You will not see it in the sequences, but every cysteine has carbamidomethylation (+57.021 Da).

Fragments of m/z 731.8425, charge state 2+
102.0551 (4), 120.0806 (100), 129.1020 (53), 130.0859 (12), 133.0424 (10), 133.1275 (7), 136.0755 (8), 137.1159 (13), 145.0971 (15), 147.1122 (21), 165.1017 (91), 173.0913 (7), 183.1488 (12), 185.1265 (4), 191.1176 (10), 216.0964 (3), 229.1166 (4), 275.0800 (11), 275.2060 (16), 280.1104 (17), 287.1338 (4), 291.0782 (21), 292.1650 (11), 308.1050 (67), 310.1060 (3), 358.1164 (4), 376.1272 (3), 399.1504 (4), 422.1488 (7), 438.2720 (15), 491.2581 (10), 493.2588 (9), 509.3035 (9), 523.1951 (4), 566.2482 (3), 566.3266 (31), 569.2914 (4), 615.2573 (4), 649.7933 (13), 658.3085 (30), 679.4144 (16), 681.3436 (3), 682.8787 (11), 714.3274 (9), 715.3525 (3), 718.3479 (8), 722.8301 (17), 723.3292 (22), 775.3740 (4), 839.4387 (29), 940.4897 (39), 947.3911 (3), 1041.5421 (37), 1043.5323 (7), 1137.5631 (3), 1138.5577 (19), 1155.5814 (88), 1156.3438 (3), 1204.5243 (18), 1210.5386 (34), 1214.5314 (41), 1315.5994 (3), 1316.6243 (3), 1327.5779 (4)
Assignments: 147.1122 = y1+; 275.2060 = y2+; 438.2720 = y3+; 509.3035 = y4+; 566.3266 = y5+; 679.4144 = y6+; 839.4387 = y7+; 940.4897 = y8+; 1041.5421 = y9+; 1155.5814 = y10+; 1315.5994 = y11+; 658.3085 = y11++; 308.1050 = b2+; 422.1488 = b3+; 523.1951 = b4+; 129.1020 = y1-H2O+; 130.0859 = y1-NH3+; 1137.5631 = y10-H2O+; 1138.5577 = y10-NH3+; 569.2914 = y10-H2O++; 649.7933 = b11-H2O++; 280.1104 = a2+; 722.8301 = precursor-H2O++; 723.3292 = precursor-NH3++; 216.0964 = int NT; 275.0800 = int CN; 292.1650 = int YK; 358.1164 = int CNT-H2O; 376.1272 = int CNT; 120.0806 = F immonium; 133.0424 = C(cam) immonium; 136.0755 = Y immonium
Assignment: FCNTTCLGAYKK (99%)
Calculated monoisotopic mass: 1461.6745 Da
Precursor error: -2.7 ppm
Explained intensity: 66%
Bond coverage: 11 of 11
Source protein: Zinc finger MYM-type protein 3 (ZMYM3, Q14202)
Observed mass: 1461.670 Da

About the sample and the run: The sample is from Homo sapiens. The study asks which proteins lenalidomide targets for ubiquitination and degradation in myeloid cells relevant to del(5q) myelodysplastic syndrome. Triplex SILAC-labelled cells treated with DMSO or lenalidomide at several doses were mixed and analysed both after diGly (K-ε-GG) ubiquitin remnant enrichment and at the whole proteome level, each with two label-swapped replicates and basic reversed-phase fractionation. Sample conditions: extract: whole proteome; method: triplex SILAC (light/medium/heavy), basic reversed-phase fractionation, Q Exactive; silac mix: light lenalidomide 1 uM, medium lenalidomide 10 uM, heavy DMSO; fraction: 06. The proteins had been digested by trypsin. The spectra were recorded with HCD fragmentation.